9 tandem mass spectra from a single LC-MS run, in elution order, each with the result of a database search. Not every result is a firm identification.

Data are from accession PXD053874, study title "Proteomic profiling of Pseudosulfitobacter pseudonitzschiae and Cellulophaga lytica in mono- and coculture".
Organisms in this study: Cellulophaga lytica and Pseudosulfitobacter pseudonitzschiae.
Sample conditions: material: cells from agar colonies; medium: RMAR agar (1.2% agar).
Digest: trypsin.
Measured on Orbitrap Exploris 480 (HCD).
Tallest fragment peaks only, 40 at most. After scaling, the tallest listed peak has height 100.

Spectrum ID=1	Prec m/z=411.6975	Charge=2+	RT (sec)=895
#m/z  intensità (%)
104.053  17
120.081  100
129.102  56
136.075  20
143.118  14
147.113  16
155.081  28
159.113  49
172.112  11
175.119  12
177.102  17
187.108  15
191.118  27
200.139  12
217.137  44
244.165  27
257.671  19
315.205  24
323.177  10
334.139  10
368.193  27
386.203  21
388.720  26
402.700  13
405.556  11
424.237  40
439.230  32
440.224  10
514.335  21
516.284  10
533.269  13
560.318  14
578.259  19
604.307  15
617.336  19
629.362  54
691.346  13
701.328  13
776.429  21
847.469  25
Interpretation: MINDAKM (0.55); alternatively anything else (0.45)
Peak annotations: imm M 104.05, a2+ 217.14, y5+ 578.26, y6+ 691.35

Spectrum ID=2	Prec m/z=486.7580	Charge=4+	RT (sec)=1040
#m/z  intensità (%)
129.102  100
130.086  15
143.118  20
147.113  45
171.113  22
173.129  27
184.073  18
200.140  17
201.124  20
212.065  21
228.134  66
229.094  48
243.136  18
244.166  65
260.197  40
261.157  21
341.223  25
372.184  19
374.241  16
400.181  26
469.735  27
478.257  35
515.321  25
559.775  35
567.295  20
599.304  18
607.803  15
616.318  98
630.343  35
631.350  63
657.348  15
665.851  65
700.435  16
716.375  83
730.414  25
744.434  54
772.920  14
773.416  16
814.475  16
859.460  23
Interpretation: LGGN[+0.9840]GLTVINNKKEDENK (0.90)
PTMs: deamidation on N4 | Molecular formula: C81H138N24O31 | Backbone bonds with an ion: 9 of 17
Peak annotations: y1-H2O+ 129.10, y1-NH3+ 130.09, a2+ 143.12, y1+ 147.11, b2+ 171.11, TV-CO internal 173.13, a3+ 200.14, TV internal 201.12, b3+ 228.13, NN internal 229.09, y2+ 261.16, y3-H2O+ 372.18, b5+ 400.18, y9++ 559.78, y10-NH3++ 607.80, y10++ 616.32, y11++ 665.85, y12++ 716.38, y13++ 772.92, y13++ iso1 773.42

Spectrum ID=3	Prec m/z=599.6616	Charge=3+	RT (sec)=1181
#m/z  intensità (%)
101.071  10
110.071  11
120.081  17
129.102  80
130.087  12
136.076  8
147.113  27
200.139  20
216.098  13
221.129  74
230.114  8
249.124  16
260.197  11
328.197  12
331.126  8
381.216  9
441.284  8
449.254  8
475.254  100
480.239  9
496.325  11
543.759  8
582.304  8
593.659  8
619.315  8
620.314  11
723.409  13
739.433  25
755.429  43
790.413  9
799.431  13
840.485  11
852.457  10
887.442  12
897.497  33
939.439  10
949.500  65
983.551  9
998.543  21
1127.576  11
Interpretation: AKQLTQETGTGWHVIK (0.99)
PTMs: none | Molecular formula: C80H129N23O24 | Backbone bonds with an ion: 11 of 15
Peak annotations: imm Q 101.07, imm H 110.07, y1-H2O+ 129.10, y1-NH3+ 130.09, y1+ 147.11, b2+ 200.14, GTG internal 216.10, y2+ 260.20, b3+ 328.20, b4+ 441.28, y8++ 449.25, GWHV internal 480.24, y4+ 496.33, precursor-H2O+++ 593.66, y11-H2O++ 619.32, y6+ 739.43, y14-H2O++ 790.41, b7+ 799.43, y7+ 840.49, y8+ 897.50, y9+ 998.54, y10+ 1127.58

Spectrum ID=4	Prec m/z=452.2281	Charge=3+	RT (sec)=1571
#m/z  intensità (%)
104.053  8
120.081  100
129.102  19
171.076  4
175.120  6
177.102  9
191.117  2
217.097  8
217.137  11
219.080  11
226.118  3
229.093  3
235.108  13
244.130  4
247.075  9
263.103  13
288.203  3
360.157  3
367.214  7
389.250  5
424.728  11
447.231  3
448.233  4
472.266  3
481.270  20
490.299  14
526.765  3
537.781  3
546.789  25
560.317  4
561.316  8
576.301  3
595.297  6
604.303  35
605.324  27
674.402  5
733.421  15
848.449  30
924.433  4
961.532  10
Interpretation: FDMLDKDTTLR (0.99)
PTMs: none | Molecular formula: C58H95N15O20S | Backbone bonds with an ion: 10 of 10
Peak annotations: imm M 104.05, imm F 120.08, y1+ 175.12, DM-CO internal 219.08, a2+ 235.11, DK internal 244.13, DM internal 247.08, b2+ 263.10, y2+ 288.20, DML internal 360.16, y6++ 367.21, y3+ 389.25, y7++ 424.73, y8-H2O++ 472.27, y8++ 481.27, y4+ 490.30, y9-H2O++ 537.78, y9++ 546.79, y10-H2O++ 595.30, y10++ 604.30, y5+ 605.32, y6+ 733.42, y7+ 848.45, y8+ 961.53

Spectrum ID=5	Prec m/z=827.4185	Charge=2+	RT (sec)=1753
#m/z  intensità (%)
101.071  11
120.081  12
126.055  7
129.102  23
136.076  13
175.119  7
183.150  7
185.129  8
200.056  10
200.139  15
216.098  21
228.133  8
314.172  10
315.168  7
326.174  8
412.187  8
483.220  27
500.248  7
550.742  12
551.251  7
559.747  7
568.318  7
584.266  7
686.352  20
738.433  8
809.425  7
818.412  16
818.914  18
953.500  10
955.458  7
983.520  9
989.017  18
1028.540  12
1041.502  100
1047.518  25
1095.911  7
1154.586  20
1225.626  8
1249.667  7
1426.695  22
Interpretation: QVSNALPNYSYELR (0.90)
PTMs: none | Molecular formula: C73H112N20O24 | Backbone bonds with an ion: 6 of 13
Peak annotations: a1+ 101.07, imm Y 136.08, y1+ 175.12, AL internal 185.13, a2+ 200.14, b2+ 228.13, b3+ 315.17, b4-NH3+ 412.19, b5-NH3+ 483.22, b5+ 500.25, precursor-H2O++ 818.41, precursor-H2O++ iso1 818.91, y8+ 1041.50, y9+ 1154.59, y10+ 1225.63, y12+ 1426.70

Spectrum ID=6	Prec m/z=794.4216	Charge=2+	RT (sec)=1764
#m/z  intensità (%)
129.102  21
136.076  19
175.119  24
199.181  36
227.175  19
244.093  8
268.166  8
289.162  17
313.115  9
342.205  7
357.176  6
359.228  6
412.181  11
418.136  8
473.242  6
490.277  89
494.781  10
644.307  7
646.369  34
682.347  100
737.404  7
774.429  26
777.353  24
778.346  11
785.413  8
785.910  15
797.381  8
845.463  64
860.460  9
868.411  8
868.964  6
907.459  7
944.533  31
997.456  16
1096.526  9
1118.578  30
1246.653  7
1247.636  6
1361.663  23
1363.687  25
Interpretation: IIDQC[+71.0371]VAQGVPFAR (0.90)
Peak annotations: y1+ 175.12, a2+ 199.18, b2+ 227.18, DQ internal 244.09, b3+ 342.21, IDQ internal 357.18, DQC[+71.0371] internal 418.14, y4+ 490.28, b5+ 644.31, y6+ 646.37, y7+ 774.43, precursor-H2O++ 785.41, precursor-NH3++ 785.91, b7-NH3+ 797.38, y8+ 845.46, y9+ 944.53, y10+ 1118.58, y12+ 1361.66

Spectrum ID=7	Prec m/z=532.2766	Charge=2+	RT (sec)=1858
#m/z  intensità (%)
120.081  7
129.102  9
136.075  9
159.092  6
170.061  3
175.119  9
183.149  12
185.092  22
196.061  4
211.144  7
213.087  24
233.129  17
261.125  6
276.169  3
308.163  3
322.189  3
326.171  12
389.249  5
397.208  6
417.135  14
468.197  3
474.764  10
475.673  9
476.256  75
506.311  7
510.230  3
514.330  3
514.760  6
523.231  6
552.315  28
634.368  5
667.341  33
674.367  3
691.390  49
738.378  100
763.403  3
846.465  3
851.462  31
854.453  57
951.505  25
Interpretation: DPIADYLTR (0.99)
PTMs: none | Molecular formula: C47H74N12O16 | Backbone bonds with an ion: 8 of 8
Peak annotations: imm Y 136.08, y1+ 175.12, PI-CO internal 183.15, a2+ 185.09, PI internal 211.14, b2+ 213.09, y2+ 276.17, b3-H2O+ 308.16, b3+ 326.17, y3+ 389.25, b4+ 397.21, y8++ 474.76, y4+ 552.32, y5+ 667.34, y6+ 738.38, y7+ 851.46

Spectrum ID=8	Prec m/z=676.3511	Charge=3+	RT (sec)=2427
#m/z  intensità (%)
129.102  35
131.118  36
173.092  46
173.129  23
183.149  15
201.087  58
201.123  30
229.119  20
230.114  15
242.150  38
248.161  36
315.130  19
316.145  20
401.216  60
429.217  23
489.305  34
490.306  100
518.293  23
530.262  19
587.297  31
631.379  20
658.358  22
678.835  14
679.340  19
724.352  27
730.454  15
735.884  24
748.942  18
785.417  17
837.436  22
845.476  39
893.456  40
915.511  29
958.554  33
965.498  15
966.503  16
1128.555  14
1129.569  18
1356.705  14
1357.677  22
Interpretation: LQTDVIDLYQ[+0.9840]LHWPER (0.70); alternatively anything else (0.30)
Peak annotations: b2+ 242.15, y3+ 401.22, y4+ 587.30, y10++ 679.34, y5+ 724.35, y11++ 735.88, b7+ 785.42, y6+ 837.44, y14++ 893.46, y7+ 966.50, y8+ 1129.57, y10+ 1357.68

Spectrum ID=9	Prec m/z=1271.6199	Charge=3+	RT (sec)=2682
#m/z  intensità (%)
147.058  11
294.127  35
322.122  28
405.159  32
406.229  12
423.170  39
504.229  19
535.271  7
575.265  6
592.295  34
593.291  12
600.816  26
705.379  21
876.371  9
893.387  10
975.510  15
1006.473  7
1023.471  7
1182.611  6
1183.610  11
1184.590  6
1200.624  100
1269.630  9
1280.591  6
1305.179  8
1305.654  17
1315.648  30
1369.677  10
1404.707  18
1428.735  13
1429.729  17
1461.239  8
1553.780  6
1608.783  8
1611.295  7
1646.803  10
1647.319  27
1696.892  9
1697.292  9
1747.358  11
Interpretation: C[+71.0371]FTVADNAIAQAGDREFYIEVLDPQGNVLGEGTTK (0.90)
Peak annotations: a1+ 147.06, a2+ 294.13, b2+ 322.12, b3-H2O+ 405.16, y4+ 406.23, b3+ 423.17, b4-H2O+ 504.23, y5+ 535.27, b5-H2O+ 575.27, y6+ 592.30, y12++ 600.82, y7+ 705.38, b8+ 893.39, y10+ 975.51, b9+ 1006.47, y12-H2O+ 1182.61, y12-NH3+ 1183.61, y12+ 1200.62, y13+ 1315.65, y14+ 1428.74, y14+ iso1 1429.73, b29++ 1611.30